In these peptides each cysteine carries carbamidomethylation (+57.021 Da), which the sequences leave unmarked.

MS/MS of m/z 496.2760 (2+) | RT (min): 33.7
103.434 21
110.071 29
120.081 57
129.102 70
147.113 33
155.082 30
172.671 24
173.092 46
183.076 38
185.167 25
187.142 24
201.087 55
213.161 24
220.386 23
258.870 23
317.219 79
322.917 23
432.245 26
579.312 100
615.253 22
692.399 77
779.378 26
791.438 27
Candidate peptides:
1. EAVIFDGLK - confident
Chemical formula: C46H74N10O14; Theoretical neutral mass: 990.5386 Da; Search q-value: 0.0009; Precursor neutral mass: 990.537 Da
Annotated peaks:
579.312,y(5)
317.219,y(3)
692.399,y(6)
129.102,y(1)-H2O
120.081,imm F
201.087,b(2)
173.092,a(2)
183.076,b(2)-H2O
147.113,y(1)
432.245,y(4)
185.167,VI-CO internal
213.161,VI internal

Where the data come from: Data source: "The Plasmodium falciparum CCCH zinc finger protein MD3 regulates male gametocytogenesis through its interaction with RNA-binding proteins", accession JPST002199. Proteolysis was carried out with trypsin. Tandem mass spectra were obtained by HCD.